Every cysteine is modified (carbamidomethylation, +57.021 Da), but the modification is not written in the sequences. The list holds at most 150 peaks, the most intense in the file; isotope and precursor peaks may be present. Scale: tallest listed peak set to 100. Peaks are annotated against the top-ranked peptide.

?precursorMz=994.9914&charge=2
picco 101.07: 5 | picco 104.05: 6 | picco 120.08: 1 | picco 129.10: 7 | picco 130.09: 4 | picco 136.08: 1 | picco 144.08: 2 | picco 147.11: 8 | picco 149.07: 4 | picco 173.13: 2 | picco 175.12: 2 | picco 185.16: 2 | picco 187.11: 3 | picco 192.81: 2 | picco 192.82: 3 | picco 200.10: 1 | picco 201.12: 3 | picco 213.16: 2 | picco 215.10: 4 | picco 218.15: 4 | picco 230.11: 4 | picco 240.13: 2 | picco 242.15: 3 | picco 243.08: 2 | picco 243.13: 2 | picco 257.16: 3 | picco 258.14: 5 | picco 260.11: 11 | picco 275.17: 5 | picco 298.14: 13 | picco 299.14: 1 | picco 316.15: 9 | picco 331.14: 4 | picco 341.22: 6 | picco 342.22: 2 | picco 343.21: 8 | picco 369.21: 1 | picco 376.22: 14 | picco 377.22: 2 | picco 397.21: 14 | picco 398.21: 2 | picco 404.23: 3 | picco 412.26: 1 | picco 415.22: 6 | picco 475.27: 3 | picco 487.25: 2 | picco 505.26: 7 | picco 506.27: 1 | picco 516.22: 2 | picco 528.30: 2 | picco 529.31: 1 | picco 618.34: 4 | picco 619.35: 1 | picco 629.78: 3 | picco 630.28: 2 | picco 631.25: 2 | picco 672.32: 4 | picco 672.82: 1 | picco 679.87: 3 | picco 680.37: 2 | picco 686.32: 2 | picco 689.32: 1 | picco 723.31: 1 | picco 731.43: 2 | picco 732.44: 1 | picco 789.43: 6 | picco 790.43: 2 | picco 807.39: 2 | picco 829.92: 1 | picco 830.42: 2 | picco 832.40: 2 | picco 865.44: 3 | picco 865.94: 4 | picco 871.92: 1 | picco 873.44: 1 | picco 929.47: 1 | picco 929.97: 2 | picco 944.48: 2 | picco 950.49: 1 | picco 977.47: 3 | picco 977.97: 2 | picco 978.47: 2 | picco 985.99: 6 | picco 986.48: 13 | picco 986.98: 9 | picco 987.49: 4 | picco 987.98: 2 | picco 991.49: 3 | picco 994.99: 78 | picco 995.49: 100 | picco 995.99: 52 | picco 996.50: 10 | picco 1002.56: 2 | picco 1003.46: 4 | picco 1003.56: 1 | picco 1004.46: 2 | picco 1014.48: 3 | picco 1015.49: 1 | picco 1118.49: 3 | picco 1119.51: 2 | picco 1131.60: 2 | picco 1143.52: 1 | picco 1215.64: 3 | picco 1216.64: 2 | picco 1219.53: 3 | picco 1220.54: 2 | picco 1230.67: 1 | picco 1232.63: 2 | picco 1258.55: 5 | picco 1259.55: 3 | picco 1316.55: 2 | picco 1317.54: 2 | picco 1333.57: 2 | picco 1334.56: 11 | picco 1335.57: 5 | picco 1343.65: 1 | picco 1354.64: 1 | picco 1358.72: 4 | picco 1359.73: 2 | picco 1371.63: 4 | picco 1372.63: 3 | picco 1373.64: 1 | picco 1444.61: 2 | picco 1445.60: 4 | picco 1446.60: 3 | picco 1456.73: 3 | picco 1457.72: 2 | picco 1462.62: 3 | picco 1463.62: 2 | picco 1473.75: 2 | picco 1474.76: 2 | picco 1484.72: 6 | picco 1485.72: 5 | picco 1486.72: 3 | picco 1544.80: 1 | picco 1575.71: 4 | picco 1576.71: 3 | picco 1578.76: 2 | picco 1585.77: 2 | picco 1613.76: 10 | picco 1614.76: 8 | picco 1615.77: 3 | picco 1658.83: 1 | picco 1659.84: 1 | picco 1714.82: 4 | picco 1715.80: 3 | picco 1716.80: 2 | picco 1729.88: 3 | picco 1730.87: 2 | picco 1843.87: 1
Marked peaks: {"147.11": "y1 +K", "275.17": "y2 +Q", "376.22": "y3 +T", "505.26": "y4 +E", "618.34": "y5 +L", "731.43": "y6 +I", "1002.56": "y8 +RD", "1131.60": "y9 +E", "1230.67": "y10 +V", "1358.72": "y11 +Q", "679.87": "y11++", "1473.75": "y12 +D", "1544.80": "y13 +A", "1658.83": "y14 +N", "829.92": "y14++", "1729.88": "y15 +A", "865.44": "y15++", "929.47": "y16++ +Q", "260.11": "b2 +MQ", "331.14": "b3 +A", "516.22": "b5 +NA", "631.25": "b6 +D", "1143.52": "b10", "1258.55": "b11 +D", "629.78": "b11++", "1371.63": "b12 +I", "686.32": "b12++", "1484.72": "b13 +L", "1613.76": "b14 +E", "807.39": "b14++", "1714.82": "b15 +T", "129.10": "y1-H2O", "130.09": "y1-NH3", "257.16": "y2-H2O", "258.14": "y2-NH3", "487.25": "y4-H2O", "1456.73": "y12-NH3", "243.08": "b2-NH3", "1343.65": "a12", "1585.77": "a14", "985.99": "precursor-H2O++", "986.48": "precursor-NH3++", "994.99": "precursor++", "200.10": "internal-QA", "230.11": "internal-TQ", "243.13": "internal-LE", "101.07": "immonium Q", "104.05": "immonium M", "377.22": "y3 isotope", "506.27": "y4 isotope", "619.35": "y5 isotope", "630.28": "b11++ isotope", "680.37": "y11++ isotope", "732.44": "y6 isotope", "830.42": "y14++ isotope", "865.94": "y15++ isotope", "929.97": "y16++ isotope", "986.98": "precursor-NH3++ isotope", "987.49": "precursor-NH3++ 2nd isotope", "995.49": "precursor++ isotope", "995.99": "precursor++ 2nd isotope", "996.50": "precursor++ 3rd isotope", "1003.56": "y8 isotope", "1259.55": "b11 isotope", "1359.73": "y11 isotope", "1372.63": "b12 isotope", "1373.64": "b12 2nd isotope", "1474.76": "y12 isotope", "1485.72": "b13 isotope", "1486.72": "b13 2nd isotope", "1614.76": "b14 isotope", "1615.77": "b14 2nd isotope", "1659.84": "y14 isotope", "1730.87": "y15 isotope"}
Putative peptide: MQANADQVERDILETQK - 0.99
Modified residues: none
Chemical formula: C81H137N25O31S
Monoisotopic mass: 1987.9633 Da
Precursor error: +2.5 ppm
Explained intensity: 68%
From protein: Envoplakin (EVPL, Q92817)
Location: 46-62

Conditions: Sample: Homo sapiens. Proteins were subjected to digestion with trypsin. Method used for fragmentation: HCD.